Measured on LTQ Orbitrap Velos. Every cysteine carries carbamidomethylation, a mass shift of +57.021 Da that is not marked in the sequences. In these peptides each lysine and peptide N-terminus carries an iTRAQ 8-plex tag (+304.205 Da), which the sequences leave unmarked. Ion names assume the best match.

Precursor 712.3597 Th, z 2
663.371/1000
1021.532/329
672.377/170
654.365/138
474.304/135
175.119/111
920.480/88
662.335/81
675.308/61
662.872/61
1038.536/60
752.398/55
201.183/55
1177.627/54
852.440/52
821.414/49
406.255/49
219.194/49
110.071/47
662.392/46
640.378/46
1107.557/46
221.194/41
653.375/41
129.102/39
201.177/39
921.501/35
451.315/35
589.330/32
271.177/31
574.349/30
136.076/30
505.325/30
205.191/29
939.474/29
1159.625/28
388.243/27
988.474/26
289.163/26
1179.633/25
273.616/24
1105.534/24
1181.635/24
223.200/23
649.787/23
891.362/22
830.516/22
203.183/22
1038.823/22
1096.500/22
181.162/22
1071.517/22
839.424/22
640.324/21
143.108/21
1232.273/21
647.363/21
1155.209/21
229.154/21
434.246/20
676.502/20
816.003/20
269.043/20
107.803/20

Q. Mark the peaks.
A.
y1 175.12
y4 474.30
y5 589.33
y6 752.40
b1 406.26
b2 505.33
y2-NH3 271.18
y7-H3PO4 821.41
y8-H3PO4 920.48
b3-H3PO4 574.35
b5-H3PO4 852.44
b6-H3PO4 939.47
b7-H3PO4 1038.54
parent-H3PO4^2 663.37
Y immonium 136.08

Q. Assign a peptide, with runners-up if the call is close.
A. TVS(ph)YDSVLR
Match confidence: almost certain, 99%

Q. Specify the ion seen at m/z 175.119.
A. The peak at m/z 175.119 is y1: the last residue (R), charge 1+.